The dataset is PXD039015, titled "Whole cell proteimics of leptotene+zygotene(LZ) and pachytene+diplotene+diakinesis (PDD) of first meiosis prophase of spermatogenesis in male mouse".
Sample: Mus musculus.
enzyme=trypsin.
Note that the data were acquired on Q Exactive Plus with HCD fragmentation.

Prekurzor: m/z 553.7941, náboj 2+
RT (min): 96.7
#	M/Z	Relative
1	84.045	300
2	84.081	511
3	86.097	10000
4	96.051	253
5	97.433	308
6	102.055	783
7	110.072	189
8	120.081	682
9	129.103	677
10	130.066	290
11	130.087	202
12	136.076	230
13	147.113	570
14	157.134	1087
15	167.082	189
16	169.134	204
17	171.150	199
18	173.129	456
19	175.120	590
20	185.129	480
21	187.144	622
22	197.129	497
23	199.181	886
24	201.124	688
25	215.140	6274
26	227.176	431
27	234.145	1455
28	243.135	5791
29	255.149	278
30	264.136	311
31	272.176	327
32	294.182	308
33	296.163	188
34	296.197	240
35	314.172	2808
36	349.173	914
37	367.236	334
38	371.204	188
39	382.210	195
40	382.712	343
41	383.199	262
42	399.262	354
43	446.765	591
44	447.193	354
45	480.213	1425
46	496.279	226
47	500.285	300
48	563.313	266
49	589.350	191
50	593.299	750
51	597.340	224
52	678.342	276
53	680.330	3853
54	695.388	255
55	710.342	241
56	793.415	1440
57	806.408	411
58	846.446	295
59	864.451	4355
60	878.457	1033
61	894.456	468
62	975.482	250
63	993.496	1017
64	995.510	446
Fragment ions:
147.113: y1
234.145: y2
349.173: y3
480.213: y4
593.299: y5
680.330: y6
793.415: y7
864.451: y8
993.496: y9
243.135: b2
314.172: b3
129.103: y1-H2O
130.087: y1-NH3
846.446: y8-H2O
975.482: y9-H2O
296.163: b3-H2O
496.279: b5-H2O
215.140: a2
157.134: int(AI-CO)
173.129: int(IS-CO)
185.129: int(AI)
201.124: int(IS)
447.193: int(SIMD)
84.045: immonium E-H2O
84.081: immonium K-NH3
86.097: immonium L/I
102.055: immonium E
Possible sequences:
  LEAISIMDSK | 0.99
PTMs: none
Calculated monoisotopic mass: 1105.5689 Da
Intensity explained: 78%
Backbone bonds with an ion: 9 of 9
Protein: Valine--tRNA ligase (Vars1, Q9Z1Q9)
Protein positions: 608-617
Species: Mus musculus
Stretches of unproven order: none